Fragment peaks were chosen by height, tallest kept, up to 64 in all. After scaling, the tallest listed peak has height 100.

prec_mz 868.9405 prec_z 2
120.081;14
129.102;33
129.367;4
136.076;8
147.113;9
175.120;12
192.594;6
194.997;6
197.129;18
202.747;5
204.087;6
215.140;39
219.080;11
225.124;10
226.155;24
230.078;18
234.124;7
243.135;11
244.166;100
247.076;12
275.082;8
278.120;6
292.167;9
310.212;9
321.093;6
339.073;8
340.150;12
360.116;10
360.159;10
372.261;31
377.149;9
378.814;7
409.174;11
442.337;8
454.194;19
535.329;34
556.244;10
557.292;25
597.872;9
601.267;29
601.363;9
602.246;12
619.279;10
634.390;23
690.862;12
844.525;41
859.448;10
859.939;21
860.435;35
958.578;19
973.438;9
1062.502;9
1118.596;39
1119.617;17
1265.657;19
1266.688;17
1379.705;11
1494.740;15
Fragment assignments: 147.113 is y1 +K, 244.166 is y2 +P, 372.261 is y3 +K, 535.329 is y4 +Y, 634.390 is y5 +V, 844.525 is y7 +PI, 958.578 is y8 +N, 1118.596 is y9 +C(+57.02), 1265.657 is y10 +F, 1379.705 is y11 +N, 1494.740 is y12 +D, 243.135 is b2 +EL, 619.279 is b5 +DNF, 129.102 is y1-H2O, 226.155 is y2-H2O, 225.124 is b2-H2O, 340.150 is b3-H2O, 454.194 is b4-H2O, 601.267 is b5-H2O, 602.246 is b5-NH3, 215.140 is a2, 859.939 is precursor-H2O²⁺, 860.435 is precursor-NH3²⁺, 230.078 is DN internal, 275.082 is C(+57.02)N internal, 292.167 is YK internal, 310.212 is PIV internal, 377.149 is DNF internal, 120.081 is immonium F, 136.076 is immonium Y
Best candidate: ELDNFC(+57.02)NPIVYKPK
Chance of being right: 99%
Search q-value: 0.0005
Protein match: Heat shock 70 kDa protein 4L (Hspa4l, P48722)
Species: Mus musculus

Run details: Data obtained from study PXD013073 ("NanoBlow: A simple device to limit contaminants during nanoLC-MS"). The sample material stems from Mus musculus. Conditions of this sample: material: brain tryptic digest; dose: 100 ng peptide injected. Proteins were cut into peptides with trypsin. Instrument: Q Exactive, HCD.